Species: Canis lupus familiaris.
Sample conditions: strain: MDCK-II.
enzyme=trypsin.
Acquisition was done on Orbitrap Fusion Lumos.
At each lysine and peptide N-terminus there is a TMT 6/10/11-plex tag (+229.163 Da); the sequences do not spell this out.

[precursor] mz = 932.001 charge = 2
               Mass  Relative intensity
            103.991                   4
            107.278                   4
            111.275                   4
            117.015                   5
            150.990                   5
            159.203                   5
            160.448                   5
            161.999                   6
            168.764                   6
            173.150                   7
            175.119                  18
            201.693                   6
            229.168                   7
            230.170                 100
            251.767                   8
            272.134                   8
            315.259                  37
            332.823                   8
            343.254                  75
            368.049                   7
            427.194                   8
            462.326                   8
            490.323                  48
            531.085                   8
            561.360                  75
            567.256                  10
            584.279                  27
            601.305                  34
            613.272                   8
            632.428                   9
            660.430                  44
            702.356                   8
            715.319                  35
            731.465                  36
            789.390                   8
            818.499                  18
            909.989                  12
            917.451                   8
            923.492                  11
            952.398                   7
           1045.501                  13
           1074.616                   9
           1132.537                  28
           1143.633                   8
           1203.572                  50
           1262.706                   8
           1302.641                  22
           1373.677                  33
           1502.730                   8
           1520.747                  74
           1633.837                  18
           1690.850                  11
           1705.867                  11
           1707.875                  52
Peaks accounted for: y(1) = 175.119, y(5) = 601.305, y(6) = 702.356, y(7) = 789.390, y(8) = 917.451, y(9) = 1045.501, y(10) = 1132.537, y(11) = 1203.572, y(12) = 1302.641, y(13) = 1373.677, y(14) = 1520.747, b(1) = 343.254, b(2) = 490.323, b(3) = 561.360, b(4) = 660.430, b(5) = 731.465, b(6) = 818.499, b(8) = 1074.616, b(10) = 1262.706, y(2)-NH3 = 272.134, y(5)-NH3 = 584.279, y(14)-H2O = 1502.730, b(9)-H2O = 1143.633, a(1) = 315.259, a(2) = 462.326, precursor-NH3++ = 923.492, internal PSQN = 427.194, tag ion = 230.170
Putative peptide: LFAVASQQSTPSQNR
Certainty: 99%
Modified residues: only the fixed ones
Formula: C77[13C]4H132N23[15N]O26
Neutral mass: 1861.987 Da